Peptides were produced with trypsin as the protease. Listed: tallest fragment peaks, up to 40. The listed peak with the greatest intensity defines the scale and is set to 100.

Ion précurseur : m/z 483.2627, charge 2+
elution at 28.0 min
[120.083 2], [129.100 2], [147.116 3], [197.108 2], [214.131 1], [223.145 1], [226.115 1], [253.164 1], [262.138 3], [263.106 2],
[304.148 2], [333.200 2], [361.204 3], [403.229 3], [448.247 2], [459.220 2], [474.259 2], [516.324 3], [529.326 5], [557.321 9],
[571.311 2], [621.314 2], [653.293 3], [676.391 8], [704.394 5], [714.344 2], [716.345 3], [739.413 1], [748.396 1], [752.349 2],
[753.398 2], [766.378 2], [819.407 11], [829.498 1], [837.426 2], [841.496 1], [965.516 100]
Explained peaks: y2 262.14, b2 214.13, b3 361.20, b5 557.32, b6 704.39, b7 819.41, a3 333.20, a5 529.33, a6 676.39, prec-H2O++ 474.26, F immonium 120.08
Likeliest peptide: GRFPVFDK 98%
PTMs: none; Error: -2.3 ppm; Matched intensity: 25%; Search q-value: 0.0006; Neutral mass: 964.511 Da